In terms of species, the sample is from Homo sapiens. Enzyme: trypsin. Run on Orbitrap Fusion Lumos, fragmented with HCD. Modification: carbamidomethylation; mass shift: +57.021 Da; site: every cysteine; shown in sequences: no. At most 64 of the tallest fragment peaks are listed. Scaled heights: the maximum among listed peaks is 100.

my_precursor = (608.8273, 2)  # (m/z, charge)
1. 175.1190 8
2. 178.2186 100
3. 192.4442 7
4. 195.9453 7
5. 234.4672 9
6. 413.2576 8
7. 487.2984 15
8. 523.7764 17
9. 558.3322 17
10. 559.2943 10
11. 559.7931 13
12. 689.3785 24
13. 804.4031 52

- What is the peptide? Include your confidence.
  VAK[+114.0429]DMAAAAVR, probability 99%

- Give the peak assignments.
  y1 = 175.1190 | y5 = 487.2984 | y9 2+ = 523.7764 | y6 = 558.3322 | y10 2+ = 559.2943 | y10 2+ iso1 = 559.7931 | y7 = 689.3785 | y8 = 804.4031

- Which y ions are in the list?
  y1, y5, y6, y7, y8, y9 and y10.

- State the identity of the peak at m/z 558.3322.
  m/z 558.3322, ion y6, the last 6 residues (AAAAVR), charge 1+.